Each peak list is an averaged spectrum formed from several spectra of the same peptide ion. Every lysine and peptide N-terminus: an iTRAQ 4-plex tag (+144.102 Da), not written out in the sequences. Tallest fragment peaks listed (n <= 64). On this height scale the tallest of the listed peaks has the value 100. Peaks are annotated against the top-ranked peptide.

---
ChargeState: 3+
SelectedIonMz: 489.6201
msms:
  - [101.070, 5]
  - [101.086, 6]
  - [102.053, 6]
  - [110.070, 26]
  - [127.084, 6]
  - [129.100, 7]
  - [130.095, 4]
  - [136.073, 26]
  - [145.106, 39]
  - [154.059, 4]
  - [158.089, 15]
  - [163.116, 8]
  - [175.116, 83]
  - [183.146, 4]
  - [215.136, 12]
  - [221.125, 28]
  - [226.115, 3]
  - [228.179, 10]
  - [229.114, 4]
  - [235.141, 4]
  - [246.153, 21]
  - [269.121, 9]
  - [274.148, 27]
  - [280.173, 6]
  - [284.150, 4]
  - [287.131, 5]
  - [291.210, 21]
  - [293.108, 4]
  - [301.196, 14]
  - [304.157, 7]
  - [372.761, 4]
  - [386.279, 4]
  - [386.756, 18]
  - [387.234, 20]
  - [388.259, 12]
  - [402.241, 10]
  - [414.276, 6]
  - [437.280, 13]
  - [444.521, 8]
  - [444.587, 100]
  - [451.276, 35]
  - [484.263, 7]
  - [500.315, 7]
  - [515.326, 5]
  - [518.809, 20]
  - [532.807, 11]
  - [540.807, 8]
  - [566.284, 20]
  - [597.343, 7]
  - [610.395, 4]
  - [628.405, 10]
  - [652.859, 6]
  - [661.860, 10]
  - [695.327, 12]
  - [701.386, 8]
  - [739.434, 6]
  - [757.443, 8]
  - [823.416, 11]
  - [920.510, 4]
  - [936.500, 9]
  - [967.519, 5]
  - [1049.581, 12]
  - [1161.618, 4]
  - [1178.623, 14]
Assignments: 102.053 imm(E); 136.073 imm(Y); 145.106 whole tag; 158.089 y1-NH3; 175.116 y1; 246.153 a1; 274.148 b1; 287.131 y2-NH3; 304.157 y2; 386.756 b4 2+; 387.234 b2; 451.276 b5 2+; 484.263 y6 2+; 500.315 b3; 515.326 LKE internal; 532.807 b6 2+; 540.807 y7 2+; 566.284 y4; 597.343 y8 2+; 628.405 LLKE internal; 695.327 y5; 967.519 y6
Top candidate: ELLKEYVER, 99%
PTMs: only the fixed ones
Formula: C61[13C]6H111N15[15N]2O19
Monoisotopic mass: 1465.8384 Da
Explained intensity: 46%
Cleavages seen: 8 of 8
Protein's organism: Arabidopsis thaliana
Residues the ladder does not order: none

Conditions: Species: Arabidopsis thaliana. The experiment used HCD for fragmentation.